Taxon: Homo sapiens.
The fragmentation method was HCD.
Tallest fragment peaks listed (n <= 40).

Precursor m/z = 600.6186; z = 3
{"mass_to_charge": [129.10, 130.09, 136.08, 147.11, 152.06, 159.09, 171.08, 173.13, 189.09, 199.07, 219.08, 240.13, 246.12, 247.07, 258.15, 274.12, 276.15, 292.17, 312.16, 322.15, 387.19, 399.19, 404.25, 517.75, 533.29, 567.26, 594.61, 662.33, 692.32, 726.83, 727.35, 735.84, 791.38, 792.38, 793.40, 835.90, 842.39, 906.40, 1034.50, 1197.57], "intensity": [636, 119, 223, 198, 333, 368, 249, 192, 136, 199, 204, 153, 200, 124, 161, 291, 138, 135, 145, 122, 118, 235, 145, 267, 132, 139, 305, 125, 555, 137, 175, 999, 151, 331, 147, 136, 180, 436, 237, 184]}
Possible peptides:
  ESLSWYKDEEEKEK | confident
Calculated monoisotopic mass: 1798.8261 Da
Error: +4.4 ppm
Share of listed intensity explained: 79%
Protein match: Dynamin-2 (DNM2, P50570)
Position in protein: 548-561
Species: Homo sapiens
Stretches of unproven order: none
What each peak is: y(1)-H2O at 129.10, y(1)-NH3 at 130.09, immonium Y at 136.08, y(1) at 147.11, immonium W at 159.09, a(2) at 189.09, b(2)-H2O at 199.07, int. SW-CO at 246.12, y(2)-H2O at 258.15, int. SW at 274.12, y(2) at 276.15, int. YK at 292.17, b(3)-H2O at 312.16, y(6)-H2O++ at 387.19, b(4)-H2O at 399.19, y(3) at 404.25, y(8)++ at 517.75, y(4) at 533.29, precursor-H2O+++ at 594.61, y(5) at 662.33, y(10)++ at 692.32, y(11)-H2O++ at 726.83, y(11)++ at 735.84, y(6) at 791.38, y(12)++ at 792.38, y(13)++ at 835.90, y(7) at 906.40, y(8) at 1034.50, y(9) at 1197.57